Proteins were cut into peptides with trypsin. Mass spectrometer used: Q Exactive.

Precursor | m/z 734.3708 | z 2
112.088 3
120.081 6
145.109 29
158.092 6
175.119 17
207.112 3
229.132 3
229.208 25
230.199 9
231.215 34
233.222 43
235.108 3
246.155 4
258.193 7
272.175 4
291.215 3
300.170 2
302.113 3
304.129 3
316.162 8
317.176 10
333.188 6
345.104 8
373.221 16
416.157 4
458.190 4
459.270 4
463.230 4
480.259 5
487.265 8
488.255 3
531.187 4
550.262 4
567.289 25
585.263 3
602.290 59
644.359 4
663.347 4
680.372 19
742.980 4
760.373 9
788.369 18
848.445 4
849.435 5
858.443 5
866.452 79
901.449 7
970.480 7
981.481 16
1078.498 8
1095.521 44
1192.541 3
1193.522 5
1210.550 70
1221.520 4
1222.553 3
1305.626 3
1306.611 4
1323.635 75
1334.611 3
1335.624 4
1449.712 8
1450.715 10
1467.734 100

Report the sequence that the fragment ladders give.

At charge 2+, a precursor m/z of 734.3708 gives a neutral mass of 1466.727 Da.

The y-ion series, read from the C-terminus, with a start of 19.018 (water plus a proton):
y1 175.119: +156.101 = R
y2 246.155: +71.036 = A
y3 333.188: +87.033 = S
y4 480.259: +147.071 = F
y5 567.289: +87.030 = S
y6 680.372: +113.083 = L/I
y7 866.452: +186.080 = W
y8 981.481: +115.029 = D
y9 1095.521: +114.040 = N
y10 1210.550: +115.029 = D
Gap from the last y ion to MH+: 257.18 = L/I with the terminal +144.10

b series read N-terminus first; origin at a proton (1.007):
b1 258.193: +257.186 = L/I with the terminal +144.10
b2 373.221: +115.028 = D
b3 487.265: +114.044 = N
b4 602.290: +115.025 = D
b5 788.369: +186.079 = W
b6 901.449: +113.080 = L/I

The assignment is [+144.1021]-IDNDWISFSAR, and calculation gives its mass as 1466.728 Da. The steps do not tell L from I, so the letters chosen there are not shown by the ladders.

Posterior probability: 0.99
Peaks accounted for: [(112.088, "imm R-NH3"), (120.081, "imm F"), (145.109, "cleaved tag"), (158.092, "y1-NH3"), (175.119, "y1"), (207.112, "int. SF-CO"), (229.132, "y2-NH3"), (230.199, "a1"), (235.108, "int. SF"), (246.155, "y2"), (258.193, "b1"), (272.175, "int. WI-CO"), (300.170, "int. WI"), (302.113, "int. DW"), (316.162, "y3-NH3"), (333.188, "y3"), (345.104, "int. DND"), (373.221, "b2"), (416.157, "int. NDW"), (459.270, "a3"), (463.230, "y4-NH3"), (480.259, "y4"), (487.265, "b3"), (531.187, "int. DNDW"), (550.262, "y5-NH3"), (567.289, "y5"), (585.263, "b4-NH3"), (602.290, "b4"), (663.347, "y6-NH3"), (680.372, "y6"), (760.373, "a5"), (788.369, "b5"), (848.445, "y7-H2O"), (866.452, "y7"), (901.449, "b6"), (970.480, "b7-H2O"), (981.481, "y8"), (1078.498, "y9-NH3"), (1095.521, "y9"), (1192.541, "y10-H2O"), (1193.522, "y10-NH3"), (1210.550, "y10"), (1467.734, "parent")]